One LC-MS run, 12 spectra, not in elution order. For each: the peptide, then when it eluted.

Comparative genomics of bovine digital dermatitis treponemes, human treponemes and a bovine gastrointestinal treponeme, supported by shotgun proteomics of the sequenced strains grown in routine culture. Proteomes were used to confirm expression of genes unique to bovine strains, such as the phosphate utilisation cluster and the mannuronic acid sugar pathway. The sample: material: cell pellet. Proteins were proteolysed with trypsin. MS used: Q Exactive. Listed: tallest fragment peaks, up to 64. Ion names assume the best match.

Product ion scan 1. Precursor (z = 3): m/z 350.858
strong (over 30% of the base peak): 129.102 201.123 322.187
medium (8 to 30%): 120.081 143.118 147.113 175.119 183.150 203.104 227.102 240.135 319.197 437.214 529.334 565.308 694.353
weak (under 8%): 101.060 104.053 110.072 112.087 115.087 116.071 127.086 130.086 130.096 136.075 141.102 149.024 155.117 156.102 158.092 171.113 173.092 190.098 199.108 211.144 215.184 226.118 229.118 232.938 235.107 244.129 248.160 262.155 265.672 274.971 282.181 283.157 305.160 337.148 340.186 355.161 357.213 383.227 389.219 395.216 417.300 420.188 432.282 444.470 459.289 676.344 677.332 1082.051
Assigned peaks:
175.12 → y1
322.19 → y2
437.21 → y3
565.31 → y4
283.16 → y4++
694.35 → y5
244.13 → b2
357.21 → b3
158.09 → y1-NH3
305.16 → y2-NH3
420.19 → y3-NH3
676.34 → y5-H2O
677.33 → y5-NH3
395.22 → y6-H2O++
226.12 → b2-H2O
227.10 → b2-NH3
340.19 → b3-NH3
201.12 → internal-DI-CO
229.12 → internal-DI
112.09 → imm R-NH3
120.08 → imm F
Match: KDIEKDFR (secure, 99%)
RT: 21.0 min

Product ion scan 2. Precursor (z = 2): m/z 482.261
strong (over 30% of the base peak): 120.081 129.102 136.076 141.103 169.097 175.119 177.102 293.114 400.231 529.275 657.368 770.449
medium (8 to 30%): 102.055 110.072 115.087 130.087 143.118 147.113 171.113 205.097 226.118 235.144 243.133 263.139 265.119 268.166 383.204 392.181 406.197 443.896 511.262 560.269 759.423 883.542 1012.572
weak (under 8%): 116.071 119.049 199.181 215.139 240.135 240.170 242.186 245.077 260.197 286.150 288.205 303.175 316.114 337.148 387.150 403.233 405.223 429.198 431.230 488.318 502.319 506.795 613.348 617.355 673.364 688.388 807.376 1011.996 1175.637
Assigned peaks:
147.11 → y1
260.20 → y2
502.32 → y4
617.36 → y5
688.39 → y6
759.42 → y7
205.10 → b2
129.10 → y1-H2O
130.09 → y1-NH3
242.19 → y2-H2O
177.10 → a2
102.06 → imm E
120.08 → imm F
Match: GFAADEIIK (secure, 99%)
RT: 45.6 min

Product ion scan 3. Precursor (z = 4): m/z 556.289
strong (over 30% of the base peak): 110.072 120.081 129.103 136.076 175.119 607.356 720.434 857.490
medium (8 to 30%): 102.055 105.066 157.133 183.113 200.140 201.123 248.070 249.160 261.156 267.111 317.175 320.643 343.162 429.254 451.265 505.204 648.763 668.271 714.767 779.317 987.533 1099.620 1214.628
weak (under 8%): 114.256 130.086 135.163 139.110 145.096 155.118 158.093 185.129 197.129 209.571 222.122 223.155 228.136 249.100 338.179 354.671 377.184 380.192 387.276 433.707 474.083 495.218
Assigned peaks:
175.12 → y1
338.18 → y2
451.27 → y3
607.36 → y5
720.43 → y6
857.49 → y7
429.25 → y7++
1099.62 → y9
248.07 → b2
505.20 → b4
668.27 → b5
158.09 → y1-NH3
200.14 → internal-LN-CO
228.14 → internal-LN
249.10 → internal-EH-H2O
267.11 → internal-EH
343.16 → internal-NID
380.19 → internal-LEH
495.22 → internal-DLEH
102.06 → imm E
110.07 → imm H
136.08 → imm Y
Match: SC(+57.02)KEYLNIDLEHLGVIYR (secure, 99%)
RT: 60.4 min

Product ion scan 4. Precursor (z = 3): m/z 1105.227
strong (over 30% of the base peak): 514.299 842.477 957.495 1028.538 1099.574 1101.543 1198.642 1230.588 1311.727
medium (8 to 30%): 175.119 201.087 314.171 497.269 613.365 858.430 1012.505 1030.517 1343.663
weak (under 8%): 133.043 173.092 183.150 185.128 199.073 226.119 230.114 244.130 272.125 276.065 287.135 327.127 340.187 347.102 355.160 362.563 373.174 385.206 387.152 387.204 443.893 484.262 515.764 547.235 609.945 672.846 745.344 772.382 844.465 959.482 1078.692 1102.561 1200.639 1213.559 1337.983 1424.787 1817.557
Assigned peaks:
175.12 → y1
514.30 → y4
613.37 → y5
842.48 → y7
957.50 → y8
1028.54 → y9
1099.57 → y10
1198.64 → y11
1311.73 → y12
1424.79 → y13
745.34 → b8
373.17 → b8++
858.43 → b9
959.48 → b10
1030.52 → b11
515.76 → b11++
1101.54 → b12
1230.59 → b13
1343.66 → b14
772.38 → b16++
287.14 → y2-NH3
497.27 → y4-NH3
1012.51 → b11-H2O
1213.56 → b13-NH3
173.09 → internal-TA
185.13 → internal-IA
201.09 → internal-AE
226.12 → internal-TAA-H2O
230.11 → internal-TQ
244.13 → internal-TAA
272.13 → internal-AAE
276.07 → internal-DC(+57.02)
314.17 → internal-AEI
340.19 → internal-PLE
347.10 → internal-ADC(+57.02)
385.21 → internal-AAEI
387.15 → internal-AEAD
387.20 → internal-C(+57.02)II
133.04 → imm C(cam)
Match: GTGGTKNELTAAEIAEADC(+57.02)IIVAADTQVPLER (secure, 99%)
RT: 71.7 min

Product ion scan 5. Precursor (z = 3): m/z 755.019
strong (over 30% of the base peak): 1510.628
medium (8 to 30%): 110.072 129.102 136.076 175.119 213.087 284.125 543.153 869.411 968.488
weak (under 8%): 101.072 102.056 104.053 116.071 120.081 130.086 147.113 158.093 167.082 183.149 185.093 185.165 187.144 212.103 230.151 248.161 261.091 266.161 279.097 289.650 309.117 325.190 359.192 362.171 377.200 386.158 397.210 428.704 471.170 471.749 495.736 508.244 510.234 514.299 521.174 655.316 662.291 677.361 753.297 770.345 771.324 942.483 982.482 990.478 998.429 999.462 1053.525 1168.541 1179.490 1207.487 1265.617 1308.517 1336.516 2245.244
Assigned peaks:
147.11 → y1
248.16 → y2
377.20 → y3
508.24 → y4
655.32 → y5
770.35 → y6
869.41 → y7
982.48 → y8
1053.53 → y9
1168.54 → y10
1265.62 → y11
999.46 → y17++
266.16 → b2
510.23 → b4
771.32 → b6
386.16 → b6++
998.43 → b8
129.10 → y1-H2O
130.09 → y1-NH3
230.15 → y2-H2O
116.07 → y2-NH3++
359.19 → y3-H2O
753.30 → b6-H2O
284.13 → internal-PDA
325.19 → internal-LNP
362.17 → internal-VDF
397.21 → internal-PDAL
102.06 → imm E
104.05 → imm M
110.07 → imm H
120.08 → imm F
Match: HKEDC(+57.02)TLNPDALVDFMETK (secure, 99%)
RT: 61.7 min

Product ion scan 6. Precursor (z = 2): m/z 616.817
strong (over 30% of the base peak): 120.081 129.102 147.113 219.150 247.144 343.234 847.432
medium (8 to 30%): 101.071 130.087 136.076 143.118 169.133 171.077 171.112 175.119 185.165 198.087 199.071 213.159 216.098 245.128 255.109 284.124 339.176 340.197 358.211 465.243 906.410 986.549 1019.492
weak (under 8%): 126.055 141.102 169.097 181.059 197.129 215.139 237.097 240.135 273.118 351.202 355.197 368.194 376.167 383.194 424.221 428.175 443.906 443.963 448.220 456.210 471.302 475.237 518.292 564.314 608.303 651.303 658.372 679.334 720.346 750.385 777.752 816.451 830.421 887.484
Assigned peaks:
147.11 → y1
351.20 → y3
465.24 → y4
564.31 → y5
679.33 → y6
750.39 → y7
847.43 → y8
424.22 → y8++
216.10 → b2
273.12 → b3
129.10 → y1-H2O
130.09 → y1-NH3
448.22 → y4-NH3
198.09 → b2-H2O
199.07 → b2-NH3
255.11 → b3-H2O
368.19 → b4-H2O
651.30 → b7-H2O
101.07 → a1
245.13 → a3
608.30 → parent-NH3++
284.12 → internal-PAD
355.20 → internal-SGLP
383.19 → internal-PADV
120.08 → imm F
Match: QSGLPADVNGFK (secure, 99%)
Apparently also in the isolation window: FVVAASESVPVK (2+), giving b2 247.14, y3 343.23, y8 816.45, y9 887.48, y10 986.55
RT: 42.8 min

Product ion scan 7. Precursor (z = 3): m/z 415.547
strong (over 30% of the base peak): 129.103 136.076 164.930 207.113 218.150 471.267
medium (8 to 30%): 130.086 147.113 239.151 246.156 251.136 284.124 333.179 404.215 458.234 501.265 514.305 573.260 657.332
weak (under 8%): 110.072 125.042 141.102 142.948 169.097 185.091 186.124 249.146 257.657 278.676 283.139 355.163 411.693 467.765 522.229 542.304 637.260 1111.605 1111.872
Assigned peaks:
147.11 → y1
218.15 → y2
333.18 → y3
404.22 → y4
501.27 → y5
251.14 → y5++
471.27 → b4
542.30 → b5
657.33 → b6
129.10 → y1-H2O
130.09 → y1-NH3
239.15 → b2-NH3
284.12 → internal-PAD
355.16 → internal-PADA
Match: VRTNADSPADAK (secure, 99%)
RT: 15.3 min

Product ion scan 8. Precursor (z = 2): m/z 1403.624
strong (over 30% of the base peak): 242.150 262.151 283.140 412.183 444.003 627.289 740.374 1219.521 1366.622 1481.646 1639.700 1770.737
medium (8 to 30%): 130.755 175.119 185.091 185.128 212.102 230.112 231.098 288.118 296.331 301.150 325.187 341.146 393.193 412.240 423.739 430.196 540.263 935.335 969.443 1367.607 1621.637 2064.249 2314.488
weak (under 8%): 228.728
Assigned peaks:
175.12 → y1
262.15 → y2
393.19 → y3
540.26 → y4
627.29 → y5
740.37 → y6
969.44 → y8
1219.52 → y10
1366.62 → y11
1481.65 → y12
1639.70 → y14
1770.74 → y15
185.13 → b2
242.15 → b3
212.10 → internal-GAT-H2O
230.11 → internal-GAT
231.10 → internal-TE
288.12 → internal-TEG
301.15 → internal-AGAT
430.20 → internal-NDIS
Match: IAGATEGTTSFMGTDFSYNDISFMSR (secure, 99%)
RT: 73.3 min

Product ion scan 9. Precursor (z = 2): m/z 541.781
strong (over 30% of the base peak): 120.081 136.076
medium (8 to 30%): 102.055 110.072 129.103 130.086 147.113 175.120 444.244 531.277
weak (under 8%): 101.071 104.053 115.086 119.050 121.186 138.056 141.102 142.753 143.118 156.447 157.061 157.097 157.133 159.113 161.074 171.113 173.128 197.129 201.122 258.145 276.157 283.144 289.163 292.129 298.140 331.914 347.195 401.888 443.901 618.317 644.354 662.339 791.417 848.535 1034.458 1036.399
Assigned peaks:
147.11 → y1
276.16 → y2
347.20 → y3
444.24 → y4
531.28 → y5
644.35 → y6
791.42 → y7
292.13 → b3
129.10 → y1-H2O
130.09 → y1-NH3
258.15 → y2-H2O
101.07 → a2
173.13 → internal-LS-CO
201.12 → internal-LS
298.14 → internal-PAE
102.06 → imm E
120.08 → imm F
136.08 → imm Y
Match: GAYFLSPAEK (secure, 99%)
RT: 43.8 min

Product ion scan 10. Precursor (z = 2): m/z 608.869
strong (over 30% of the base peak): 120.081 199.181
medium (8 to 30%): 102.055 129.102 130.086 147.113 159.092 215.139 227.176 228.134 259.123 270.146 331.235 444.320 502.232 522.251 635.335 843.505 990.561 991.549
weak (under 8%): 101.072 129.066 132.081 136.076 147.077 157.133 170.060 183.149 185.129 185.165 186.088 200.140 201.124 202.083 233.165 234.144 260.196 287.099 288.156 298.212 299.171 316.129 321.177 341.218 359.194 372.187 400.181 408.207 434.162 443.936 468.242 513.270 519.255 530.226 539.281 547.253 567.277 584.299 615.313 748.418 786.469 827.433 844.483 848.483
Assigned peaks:
147.11 → y1
260.20 → y2
331.24 → y3
444.32 → y4
786.47 → y7
843.51 → y8
990.56 → y9
227.18 → b2
129.10 → y1-H2O
130.09 → y1-NH3
199.18 → a2
157.13 → internal-LA-CO
185.13 → internal-LA
200.14 → internal-NL-CO
228.13 → internal-NL
287.10 → internal-GDN
298.21 → internal-LLA
341.22 → internal-NLL
400.18 → internal-GDNL
120.08 → imm F
Match: LIFGDNLLALK (secure, 99%)
RT: 69.5 min

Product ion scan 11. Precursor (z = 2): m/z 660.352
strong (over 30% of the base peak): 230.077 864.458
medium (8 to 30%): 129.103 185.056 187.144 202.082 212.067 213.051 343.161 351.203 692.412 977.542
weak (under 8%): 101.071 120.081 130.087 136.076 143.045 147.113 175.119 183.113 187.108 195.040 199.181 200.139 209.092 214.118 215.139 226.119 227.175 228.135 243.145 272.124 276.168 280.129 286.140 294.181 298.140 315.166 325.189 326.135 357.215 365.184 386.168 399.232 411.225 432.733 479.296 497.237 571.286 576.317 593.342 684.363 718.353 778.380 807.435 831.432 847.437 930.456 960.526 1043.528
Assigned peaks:
147.11 → y1
294.18 → y2
351.20 → y3
479.30 → y4
593.34 → y5
692.41 → y6
807.44 → y7
864.46 → y8
432.73 → y8++
977.54 → y9
230.08 → b2
343.16 → b3
129.10 → y1-H2O
130.09 → y1-NH3
576.32 → y5-NH3
847.44 → y8-NH3
212.07 → b2-H2O
213.05 → b2-NH3
326.14 → b3-NH3
202.08 → a2
315.17 → a3
199.18 → internal-LL-CO
200.14 → internal-NL-CO
214.12 → internal-VN
227.18 → internal-LL
228.14 → internal-NL
243.15 → internal-NK
272.12 → internal-GDV
286.14 → internal-LGD
386.17 → internal-GDVN
399.23 → internal-VNKG
120.08 → imm F
Match: DNLLGDVNKGFK (secure, 99%)
RT: 47.8 min

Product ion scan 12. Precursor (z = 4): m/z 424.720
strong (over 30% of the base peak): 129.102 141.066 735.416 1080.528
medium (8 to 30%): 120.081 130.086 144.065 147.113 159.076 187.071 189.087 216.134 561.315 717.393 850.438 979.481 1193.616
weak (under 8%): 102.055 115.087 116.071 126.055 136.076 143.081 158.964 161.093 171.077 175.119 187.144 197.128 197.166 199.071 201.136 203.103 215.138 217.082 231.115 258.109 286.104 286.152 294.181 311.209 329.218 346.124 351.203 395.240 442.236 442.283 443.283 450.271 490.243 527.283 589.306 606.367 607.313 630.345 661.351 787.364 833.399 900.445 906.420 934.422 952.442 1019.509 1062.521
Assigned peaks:
147.11 → y1
294.18 → y2
351.20 → y3
450.27 → y4
606.37 → y5
735.42 → y6
850.44 → y7
979.48 → y8
490.24 → y8++
1080.53 → y9
1193.62 → y10
661.35 → y11++
187.07 → b2
129.10 → y1-H2O
130.09 → y1-NH3
1062.52 → y9-H2O
159.08 → a2
161.09 → internal-TS-CO
171.08 → internal-TS-H2O
187.14 → internal-LT-CO
189.09 → internal-TS
197.13 → internal-LT-H2O
199.07 → internal-DT-H2O
215.14 → internal-LT
216.13 → internal-SK
217.08 → internal-DT
286.15 → internal-ER
311.21 → internal-SKL-H2O
329.22 → internal-SKL
346.12 → internal-TED
102.06 → imm E
120.08 → imm F
Match: ADTSKLTEDERVGFK (secure, 99%)
RT: 32.3 min